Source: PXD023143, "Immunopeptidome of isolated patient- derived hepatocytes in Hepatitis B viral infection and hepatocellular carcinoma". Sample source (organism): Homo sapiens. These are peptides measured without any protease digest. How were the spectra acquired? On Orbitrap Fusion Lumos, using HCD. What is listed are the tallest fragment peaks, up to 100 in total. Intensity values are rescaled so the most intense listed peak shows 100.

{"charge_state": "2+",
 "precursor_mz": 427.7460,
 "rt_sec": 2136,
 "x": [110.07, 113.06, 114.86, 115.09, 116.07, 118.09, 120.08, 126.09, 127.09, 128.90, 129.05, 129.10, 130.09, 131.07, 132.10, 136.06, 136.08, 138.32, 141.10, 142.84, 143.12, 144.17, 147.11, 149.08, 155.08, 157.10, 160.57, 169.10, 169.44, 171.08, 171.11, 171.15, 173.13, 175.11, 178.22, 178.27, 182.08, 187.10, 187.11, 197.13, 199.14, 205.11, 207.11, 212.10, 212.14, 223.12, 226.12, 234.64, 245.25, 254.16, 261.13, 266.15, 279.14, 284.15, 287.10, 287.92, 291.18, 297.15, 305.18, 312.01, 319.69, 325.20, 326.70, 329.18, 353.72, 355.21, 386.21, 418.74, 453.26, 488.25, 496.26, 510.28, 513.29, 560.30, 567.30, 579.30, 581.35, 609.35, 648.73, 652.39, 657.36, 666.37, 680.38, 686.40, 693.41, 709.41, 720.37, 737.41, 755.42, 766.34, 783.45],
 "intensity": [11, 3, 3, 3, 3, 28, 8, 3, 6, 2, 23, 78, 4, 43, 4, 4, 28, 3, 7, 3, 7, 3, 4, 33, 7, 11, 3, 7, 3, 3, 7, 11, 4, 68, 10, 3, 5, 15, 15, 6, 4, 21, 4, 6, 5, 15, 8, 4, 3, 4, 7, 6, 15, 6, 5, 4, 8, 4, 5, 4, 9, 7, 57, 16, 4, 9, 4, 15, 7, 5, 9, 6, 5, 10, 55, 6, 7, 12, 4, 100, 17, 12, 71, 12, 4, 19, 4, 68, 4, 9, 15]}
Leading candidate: APRQGGLGV
ID confidence: near certain, 99%
Mods: none
Molecular formula: C36H63N13O11
Matched intensity: 43%
Backbone bonds with an ion: 8 of 8
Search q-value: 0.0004
Source protein: Coiled-coil domain-containing protein 184 (CCDC184, Q52MB2)
Position in protein: 96-104
Taxon: Homo sapiens
Precursor neutral mass: 853.477 Da
Annotated peaks:
* 118.09 = y1
* 175.11 = y2
* 686.40 = y7
* 783.45 = y8
* 169.10 = b2
* 325.20 = b3
* 453.26 = b4
* 510.28 = b5
* 567.30 = b6
* 284.15 = b6++
* 680.38 = b7
* 737.41 = b8
* 157.10 = y2-H2O
* 141.10 = a2
* 652.39 = a7
* 709.41 = a8
* 418.74 = precursor-H2O++
* 496.26 = int(PRQGG)
* 609.35 = int(PRQGGL)